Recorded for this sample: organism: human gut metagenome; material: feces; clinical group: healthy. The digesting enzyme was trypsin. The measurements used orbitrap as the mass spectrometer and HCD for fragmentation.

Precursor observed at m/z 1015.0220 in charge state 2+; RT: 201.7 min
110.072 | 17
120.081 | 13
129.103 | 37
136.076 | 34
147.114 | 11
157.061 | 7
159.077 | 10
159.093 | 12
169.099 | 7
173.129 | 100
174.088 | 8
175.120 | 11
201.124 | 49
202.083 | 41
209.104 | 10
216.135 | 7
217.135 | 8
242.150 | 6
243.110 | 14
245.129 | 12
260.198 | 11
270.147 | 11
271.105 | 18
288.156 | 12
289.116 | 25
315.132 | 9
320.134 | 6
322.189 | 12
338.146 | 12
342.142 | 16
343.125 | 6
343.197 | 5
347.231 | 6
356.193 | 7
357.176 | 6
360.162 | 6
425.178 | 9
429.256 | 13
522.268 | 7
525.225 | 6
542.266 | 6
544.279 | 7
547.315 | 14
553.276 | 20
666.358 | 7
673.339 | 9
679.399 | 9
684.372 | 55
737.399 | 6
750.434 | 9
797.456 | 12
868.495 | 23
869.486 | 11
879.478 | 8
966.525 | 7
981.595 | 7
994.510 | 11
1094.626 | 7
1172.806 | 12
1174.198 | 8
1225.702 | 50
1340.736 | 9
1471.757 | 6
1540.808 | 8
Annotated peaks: y2 260.198, y3 347.231, y5 547.315, y6 684.372, y7 797.456, y8 868.495, y11 1225.702, y12 1340.736, y14 1540.808, b2 201.124, b3 288.156, y6-H2O 666.358, b3-H2O 270.147, b6-H2O 542.266, a2 173.129, internal SA 159.077, internal SN-CO 174.088, internal SN 202.083, internal HA 209.104, internal SK 216.135, internal PF-CO 217.135, internal PF 245.129, internal SNS-H2O 271.105, internal SNS 289.116, internal HAE-H2O 320.134, internal AIH 322.189, internal HAE 338.146, internal HAES 425.178, internal PFIAIH 679.399, imm. H 110.072, imm. F 120.081
Peptide: SISNSAEDPFIAIHAESKL (confidence 99%)
Chemical formula: C89H141N23O31 | Theoretical neutral mass: 2028.0164 Da | Error: +6.4 ppm | Explained intensity: 63% | Bond coverage: 11 of 18 | Measured neutral mass: 2028.029 Da | Order not fixed by the main ion series: S1-I2, N4-S5, A6-E7, P9-I11, A15-E16, K18-L19